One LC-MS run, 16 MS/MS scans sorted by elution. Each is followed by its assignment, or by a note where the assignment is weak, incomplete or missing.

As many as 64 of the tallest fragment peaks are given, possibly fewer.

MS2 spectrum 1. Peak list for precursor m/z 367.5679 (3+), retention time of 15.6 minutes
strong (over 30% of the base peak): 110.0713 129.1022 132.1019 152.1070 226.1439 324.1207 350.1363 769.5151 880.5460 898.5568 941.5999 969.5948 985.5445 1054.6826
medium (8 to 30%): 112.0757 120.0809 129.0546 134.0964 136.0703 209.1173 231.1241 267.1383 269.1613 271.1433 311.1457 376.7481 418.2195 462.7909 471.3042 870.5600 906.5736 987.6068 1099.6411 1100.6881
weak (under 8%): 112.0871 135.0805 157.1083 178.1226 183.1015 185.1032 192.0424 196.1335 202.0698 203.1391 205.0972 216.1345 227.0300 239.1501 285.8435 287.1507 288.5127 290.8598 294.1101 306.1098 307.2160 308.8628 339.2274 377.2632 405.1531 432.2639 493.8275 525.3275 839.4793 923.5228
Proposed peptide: RRTKVKEAL, probability 70%
Fragment ions:
ion	m/z
y1	132.1019
y2	203.1391
b2++	157.1083
b6	769.5151
b7	898.5568
b8	969.5948
b4-NH3	525.3275
b6-NH3++	376.7481
b7-H2O	880.5460
a7	870.5600
a8	941.5999
precursor	1100.6881
immonium R-NH3	112.0871

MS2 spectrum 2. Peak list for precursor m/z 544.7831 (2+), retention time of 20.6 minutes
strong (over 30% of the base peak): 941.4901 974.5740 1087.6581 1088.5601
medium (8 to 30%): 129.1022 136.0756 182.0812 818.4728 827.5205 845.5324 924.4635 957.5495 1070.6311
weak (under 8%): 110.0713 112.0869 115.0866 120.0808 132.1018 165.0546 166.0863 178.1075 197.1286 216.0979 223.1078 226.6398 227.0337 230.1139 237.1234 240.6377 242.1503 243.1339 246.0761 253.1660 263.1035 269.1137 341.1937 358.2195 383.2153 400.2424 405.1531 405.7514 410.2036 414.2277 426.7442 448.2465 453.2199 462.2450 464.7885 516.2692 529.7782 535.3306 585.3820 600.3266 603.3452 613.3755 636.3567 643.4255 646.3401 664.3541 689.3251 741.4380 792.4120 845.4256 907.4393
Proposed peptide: SRRPPSQNF, probability 85%
Fragment ions:
ion	m/z
y1	166.0863
y6	689.3251
y7	845.4256
b3	400.2424
b6++	341.1937
b8++	462.2450
y2-NH3	263.1035
b3-NH3	383.2153
b4-NH3++	240.6377
b6-NH3	664.3541
b7-NH3	792.4120
precursor	1088.5601
immonium R-NH3	112.0869
immonium F	120.0808
Probable co-eluting peptide: IRSKSVREL, 2+, precursor 544.33. Ions: y1 132.1018, y5 603.3452, y7 818.4728, b7 827.5205, y8 974.5740

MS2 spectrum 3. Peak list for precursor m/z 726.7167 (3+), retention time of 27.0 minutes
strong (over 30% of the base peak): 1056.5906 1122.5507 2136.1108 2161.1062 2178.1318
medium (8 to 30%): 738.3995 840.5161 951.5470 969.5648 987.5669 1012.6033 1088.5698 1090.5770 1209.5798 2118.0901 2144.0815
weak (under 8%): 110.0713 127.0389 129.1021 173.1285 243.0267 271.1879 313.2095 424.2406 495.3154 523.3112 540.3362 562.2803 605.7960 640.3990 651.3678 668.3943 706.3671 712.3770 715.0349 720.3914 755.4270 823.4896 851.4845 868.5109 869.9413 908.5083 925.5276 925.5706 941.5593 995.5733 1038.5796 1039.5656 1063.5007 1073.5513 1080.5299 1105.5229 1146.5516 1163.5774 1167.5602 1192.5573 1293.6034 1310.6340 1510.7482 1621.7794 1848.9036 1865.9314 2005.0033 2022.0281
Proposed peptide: no peptide assigned

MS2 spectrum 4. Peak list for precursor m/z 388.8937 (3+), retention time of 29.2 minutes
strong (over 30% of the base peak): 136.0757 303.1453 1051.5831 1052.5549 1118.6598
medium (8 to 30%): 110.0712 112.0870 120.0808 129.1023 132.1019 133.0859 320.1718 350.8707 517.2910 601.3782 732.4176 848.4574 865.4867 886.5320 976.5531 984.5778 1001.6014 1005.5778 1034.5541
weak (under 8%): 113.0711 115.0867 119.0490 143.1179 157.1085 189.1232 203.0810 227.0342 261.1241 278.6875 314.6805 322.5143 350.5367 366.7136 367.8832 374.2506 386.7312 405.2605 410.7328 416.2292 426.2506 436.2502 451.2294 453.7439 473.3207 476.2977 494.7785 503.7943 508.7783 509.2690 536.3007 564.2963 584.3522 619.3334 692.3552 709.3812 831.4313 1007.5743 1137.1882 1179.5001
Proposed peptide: IYRGAMRGKL, probability 85%
Fragment ions:
ion	m/z
y1	132.1019
y4	473.3207
y7	732.4176
y7++	366.7136
y9	1051.5831
b6	692.3552
b7	848.4574
b9++	517.2910
y8-NH3++	436.2502
y9-NH3	1034.5541
b3-NH3	416.2292
b7-NH3	831.4313
b9-NH3++	508.7783
a3	405.2605
immonium R-NH3	112.0870
immonium Y	136.0757

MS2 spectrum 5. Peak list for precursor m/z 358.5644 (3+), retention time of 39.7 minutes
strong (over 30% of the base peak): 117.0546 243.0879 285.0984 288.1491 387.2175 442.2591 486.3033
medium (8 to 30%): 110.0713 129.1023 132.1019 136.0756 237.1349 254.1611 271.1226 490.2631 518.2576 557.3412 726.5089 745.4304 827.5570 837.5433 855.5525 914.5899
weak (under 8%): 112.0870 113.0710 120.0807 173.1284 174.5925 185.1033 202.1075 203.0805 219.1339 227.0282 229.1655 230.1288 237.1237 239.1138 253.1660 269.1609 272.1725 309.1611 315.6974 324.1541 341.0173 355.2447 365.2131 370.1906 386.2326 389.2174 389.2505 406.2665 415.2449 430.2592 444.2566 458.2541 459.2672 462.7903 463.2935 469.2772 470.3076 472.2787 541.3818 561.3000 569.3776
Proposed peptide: KGKKKRESI, probability 30%
Fragment ions:
ion	m/z
y1	132.1019
y2	219.1339
y6+++	254.1611
b6	726.5089
b7	855.5525
b6-NH3++	355.2447
b7-H2O	837.5433
b8-H2O++	462.7903
a7	827.5570
immonium R-NH3	112.0870

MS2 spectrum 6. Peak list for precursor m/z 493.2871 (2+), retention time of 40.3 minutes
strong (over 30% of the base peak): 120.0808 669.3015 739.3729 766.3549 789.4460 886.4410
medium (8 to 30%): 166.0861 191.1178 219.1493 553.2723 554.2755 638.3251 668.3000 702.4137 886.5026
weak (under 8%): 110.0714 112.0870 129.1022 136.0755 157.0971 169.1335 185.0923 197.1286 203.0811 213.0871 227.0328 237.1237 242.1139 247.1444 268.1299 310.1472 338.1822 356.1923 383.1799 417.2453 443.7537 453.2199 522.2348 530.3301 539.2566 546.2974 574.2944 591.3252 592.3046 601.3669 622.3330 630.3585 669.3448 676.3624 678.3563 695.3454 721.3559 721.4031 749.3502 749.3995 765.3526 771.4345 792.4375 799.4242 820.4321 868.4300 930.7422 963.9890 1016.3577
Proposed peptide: VPSTAIREI, probability 99%
Fragment ions:
ion	m/z
y3	417.2453
y4	530.3301
y5	601.3669
y6	702.4137
y7	789.4460
y8	886.5026
y8++	443.7537
b2	197.1286
y7-H2O	771.4345
a2	169.1335
immonium R-NH3	112.0870

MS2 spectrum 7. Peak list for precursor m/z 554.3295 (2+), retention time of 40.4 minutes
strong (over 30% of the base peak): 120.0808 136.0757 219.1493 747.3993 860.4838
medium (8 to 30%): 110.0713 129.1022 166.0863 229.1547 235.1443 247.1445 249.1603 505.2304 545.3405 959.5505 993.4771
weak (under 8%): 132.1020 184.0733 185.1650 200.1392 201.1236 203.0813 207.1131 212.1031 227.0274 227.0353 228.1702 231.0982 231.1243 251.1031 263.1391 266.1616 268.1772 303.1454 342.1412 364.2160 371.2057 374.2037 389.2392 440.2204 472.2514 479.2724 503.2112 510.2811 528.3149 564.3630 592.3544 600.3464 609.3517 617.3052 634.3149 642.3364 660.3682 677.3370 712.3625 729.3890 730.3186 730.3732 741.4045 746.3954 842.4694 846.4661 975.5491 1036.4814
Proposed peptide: unassigned

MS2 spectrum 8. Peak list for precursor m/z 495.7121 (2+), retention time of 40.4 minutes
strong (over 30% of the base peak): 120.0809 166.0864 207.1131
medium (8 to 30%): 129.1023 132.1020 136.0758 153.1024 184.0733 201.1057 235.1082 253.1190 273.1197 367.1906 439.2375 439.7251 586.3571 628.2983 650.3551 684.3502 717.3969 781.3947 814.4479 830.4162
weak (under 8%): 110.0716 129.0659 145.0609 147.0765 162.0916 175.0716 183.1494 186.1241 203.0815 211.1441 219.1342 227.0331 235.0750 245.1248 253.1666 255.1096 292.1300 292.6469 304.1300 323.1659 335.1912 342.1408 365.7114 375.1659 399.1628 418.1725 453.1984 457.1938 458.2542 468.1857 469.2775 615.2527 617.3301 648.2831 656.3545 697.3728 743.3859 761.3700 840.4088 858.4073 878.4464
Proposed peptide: none found

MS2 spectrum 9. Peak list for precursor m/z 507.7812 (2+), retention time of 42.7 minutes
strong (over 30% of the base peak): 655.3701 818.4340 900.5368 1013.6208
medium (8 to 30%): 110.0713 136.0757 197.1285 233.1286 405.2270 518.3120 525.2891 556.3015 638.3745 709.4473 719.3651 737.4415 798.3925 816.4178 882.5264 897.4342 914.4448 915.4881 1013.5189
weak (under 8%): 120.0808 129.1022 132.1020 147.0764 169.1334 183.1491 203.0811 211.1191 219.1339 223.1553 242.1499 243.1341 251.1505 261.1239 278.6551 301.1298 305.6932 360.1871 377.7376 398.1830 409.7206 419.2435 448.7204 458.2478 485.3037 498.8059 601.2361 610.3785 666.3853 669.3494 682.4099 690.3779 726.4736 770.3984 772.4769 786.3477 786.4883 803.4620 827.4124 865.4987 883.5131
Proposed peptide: VPYHIMRV, probability 95%
Fragment ions:
ion	m/z
y3	405.2270
y4	518.3120
y5	655.3701
y6	818.4340
y6++	409.7206
y7	915.4881
y7++	458.2478
b2	197.1285
a2	169.1334
internal PYH	398.1830
immonium H	110.0713
immonium Y	136.0757

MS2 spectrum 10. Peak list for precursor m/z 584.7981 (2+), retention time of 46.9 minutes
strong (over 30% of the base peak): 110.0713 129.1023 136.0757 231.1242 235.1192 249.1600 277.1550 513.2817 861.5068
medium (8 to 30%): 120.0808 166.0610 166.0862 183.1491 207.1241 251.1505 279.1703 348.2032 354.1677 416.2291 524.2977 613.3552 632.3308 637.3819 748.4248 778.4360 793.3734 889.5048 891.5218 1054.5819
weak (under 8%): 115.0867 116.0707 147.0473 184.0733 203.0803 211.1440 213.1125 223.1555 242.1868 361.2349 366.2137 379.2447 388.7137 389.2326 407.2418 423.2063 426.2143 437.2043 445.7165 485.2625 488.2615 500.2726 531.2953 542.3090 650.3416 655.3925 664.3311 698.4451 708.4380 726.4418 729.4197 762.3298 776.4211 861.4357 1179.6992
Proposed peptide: KYKEDEPLF, probability 70%
Fragment ions:
ion	m/z
y1	166.0862
y2	279.1703
b5	664.3311
b6	793.3734
b7++	445.7165
b4-H2O	531.2953
b7-NH3++	437.2043
immonium F	120.0808
immonium Y	136.0757
Probable co-eluting peptide: IYIKHPHLF, 2+, precursor 584.34. Ions: b2 277.1550, y3 416.2291, y4 513.2817, y5 650.3416, b5 655.3925, y6 778.4360, b7 889.5048, y7 891.5218, y8 1054.5819

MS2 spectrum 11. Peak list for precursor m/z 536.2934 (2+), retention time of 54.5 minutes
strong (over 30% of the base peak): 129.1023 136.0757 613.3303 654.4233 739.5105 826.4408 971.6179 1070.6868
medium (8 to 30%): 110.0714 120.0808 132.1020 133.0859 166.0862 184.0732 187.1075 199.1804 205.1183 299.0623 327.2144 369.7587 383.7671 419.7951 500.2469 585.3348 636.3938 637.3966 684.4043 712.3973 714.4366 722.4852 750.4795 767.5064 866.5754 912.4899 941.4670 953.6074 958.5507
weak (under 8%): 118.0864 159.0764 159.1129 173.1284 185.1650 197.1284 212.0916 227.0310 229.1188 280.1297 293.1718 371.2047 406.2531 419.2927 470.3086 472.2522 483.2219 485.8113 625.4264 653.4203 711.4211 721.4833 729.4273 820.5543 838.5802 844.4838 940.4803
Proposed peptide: DVREIVNNI, probability 95%
Fragment ions:
ion	m/z
y1	132.1020
b3	371.2047
b4	500.2469
b5	613.3303
b6	712.3973
b7	826.4408
b8	940.4803
y2-NH3	229.1188
b4-NH3	483.2219
a2	187.1075
a4	472.2522
a5	585.3348
a6	684.4043
a8	912.4899

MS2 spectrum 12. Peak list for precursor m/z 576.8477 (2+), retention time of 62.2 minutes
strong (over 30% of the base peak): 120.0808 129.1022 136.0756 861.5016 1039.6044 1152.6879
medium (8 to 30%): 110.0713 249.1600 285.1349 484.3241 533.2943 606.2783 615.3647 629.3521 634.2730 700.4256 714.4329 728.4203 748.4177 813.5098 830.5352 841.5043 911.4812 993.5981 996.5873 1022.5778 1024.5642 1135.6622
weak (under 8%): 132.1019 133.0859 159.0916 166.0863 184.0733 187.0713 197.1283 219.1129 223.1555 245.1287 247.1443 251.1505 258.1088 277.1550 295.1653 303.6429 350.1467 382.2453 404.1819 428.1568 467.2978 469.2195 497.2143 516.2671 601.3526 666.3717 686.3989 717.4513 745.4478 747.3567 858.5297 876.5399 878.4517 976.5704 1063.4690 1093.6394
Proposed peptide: RYGRIVIYL, probability 95%
Fragment ions:
ion	m/z
y1	132.1019
y2	295.1653
y8	996.5873
b4	533.2943
b6	745.4478
b7	858.5297
y2-H2O	277.1550
b4-NH3	516.2671
b5-NH3	629.3521
b6-NH3	728.4203
b7-NH3	841.5043
a6	717.4513
a7	830.5352
precursor	1152.6879
immonium Y	136.0756

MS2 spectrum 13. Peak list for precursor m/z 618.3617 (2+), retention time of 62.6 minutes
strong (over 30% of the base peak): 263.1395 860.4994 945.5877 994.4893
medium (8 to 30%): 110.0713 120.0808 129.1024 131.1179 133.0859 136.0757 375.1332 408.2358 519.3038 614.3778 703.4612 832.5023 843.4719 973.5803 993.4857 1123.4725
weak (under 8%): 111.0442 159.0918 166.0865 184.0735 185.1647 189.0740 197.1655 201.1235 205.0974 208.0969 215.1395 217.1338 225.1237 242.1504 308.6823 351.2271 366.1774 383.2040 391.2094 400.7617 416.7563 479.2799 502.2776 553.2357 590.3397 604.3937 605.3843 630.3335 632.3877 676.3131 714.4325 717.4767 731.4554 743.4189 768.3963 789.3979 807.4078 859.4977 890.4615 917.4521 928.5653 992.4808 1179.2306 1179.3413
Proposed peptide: RYAKIVEIPF, probability 99%
Fragment ions:
ion	m/z
y1	166.0865
y2	263.1395
b3	391.2094
b4	519.3038
b5	632.3877
b6	731.4554
b7	860.4994
b8	973.5803
b4-NH3	502.2776
b5-H2O	614.3778
b6-NH3	714.4325
b7-NH3	843.4719
a5	604.3937
a6	703.4612
a7	832.5023
a8	945.5877
immonium F	120.0808
immonium Y	136.0757

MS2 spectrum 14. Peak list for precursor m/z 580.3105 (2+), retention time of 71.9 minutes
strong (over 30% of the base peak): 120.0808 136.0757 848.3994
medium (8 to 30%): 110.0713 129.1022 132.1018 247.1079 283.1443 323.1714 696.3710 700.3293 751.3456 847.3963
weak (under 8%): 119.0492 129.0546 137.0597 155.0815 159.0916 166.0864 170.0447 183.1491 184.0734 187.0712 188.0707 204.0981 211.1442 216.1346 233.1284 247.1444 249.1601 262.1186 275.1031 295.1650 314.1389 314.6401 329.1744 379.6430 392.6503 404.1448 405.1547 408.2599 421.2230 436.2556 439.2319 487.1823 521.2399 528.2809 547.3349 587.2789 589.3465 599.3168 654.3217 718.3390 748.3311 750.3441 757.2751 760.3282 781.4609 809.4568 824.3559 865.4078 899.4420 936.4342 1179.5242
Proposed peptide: unassigned

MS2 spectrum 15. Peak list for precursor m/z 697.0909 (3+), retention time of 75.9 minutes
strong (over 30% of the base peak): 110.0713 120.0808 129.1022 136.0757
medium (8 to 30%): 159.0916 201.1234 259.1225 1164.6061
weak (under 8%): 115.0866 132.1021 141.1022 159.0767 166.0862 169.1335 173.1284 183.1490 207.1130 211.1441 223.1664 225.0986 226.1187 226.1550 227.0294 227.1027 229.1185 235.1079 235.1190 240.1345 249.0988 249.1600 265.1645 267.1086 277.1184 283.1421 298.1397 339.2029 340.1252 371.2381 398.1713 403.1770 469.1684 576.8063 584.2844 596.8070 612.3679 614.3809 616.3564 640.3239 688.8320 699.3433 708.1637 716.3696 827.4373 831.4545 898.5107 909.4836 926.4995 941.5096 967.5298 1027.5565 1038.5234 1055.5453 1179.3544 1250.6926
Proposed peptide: no peptide assigned

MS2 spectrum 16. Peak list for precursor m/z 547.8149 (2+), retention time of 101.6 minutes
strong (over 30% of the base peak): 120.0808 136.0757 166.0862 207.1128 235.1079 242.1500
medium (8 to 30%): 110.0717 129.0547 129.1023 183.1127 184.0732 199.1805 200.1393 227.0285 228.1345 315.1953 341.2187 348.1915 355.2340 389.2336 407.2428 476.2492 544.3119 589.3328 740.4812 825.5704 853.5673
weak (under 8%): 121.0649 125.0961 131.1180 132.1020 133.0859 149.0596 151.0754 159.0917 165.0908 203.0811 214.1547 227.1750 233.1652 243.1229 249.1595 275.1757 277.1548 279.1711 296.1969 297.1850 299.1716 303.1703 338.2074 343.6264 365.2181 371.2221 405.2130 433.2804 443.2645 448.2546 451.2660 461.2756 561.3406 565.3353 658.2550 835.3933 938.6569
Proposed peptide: AYLQLLNLF, probability 90%
Fragment ions:
ion	m/z
y1	166.0862
y2	279.1711
b2	235.1079
b3	348.1915
b4	476.2492
b5	589.3328
a2	207.1128
a4	448.2546
a5	561.3406
internal LL-CO	199.1805
internal LN-CO	200.1393
internal LQ-CO	214.1547
internal LL	227.1750
internal LN	228.1345
internal LQ	242.1500
internal YL-CO	249.1595
internal YL	277.1548
internal LLN	341.2187
internal LQL	355.2340
internal YLQ	405.2130
immonium F	120.0808
immonium Y	136.0757

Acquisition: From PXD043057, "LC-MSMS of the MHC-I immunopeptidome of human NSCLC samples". The sample was sourced from Homo sapiens. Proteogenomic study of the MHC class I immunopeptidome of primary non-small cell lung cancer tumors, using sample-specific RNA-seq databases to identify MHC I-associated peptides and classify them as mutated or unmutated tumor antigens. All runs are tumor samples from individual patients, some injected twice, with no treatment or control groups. Conditions of this sample: material: lung tumor tissue; clinical group: non-small cell lung carcinoma; extract: MHC class I immunoprecipitation (W6/32), eluted peptides. There was no protease digestion in this experiment. The spectra were recorded on orbitrap.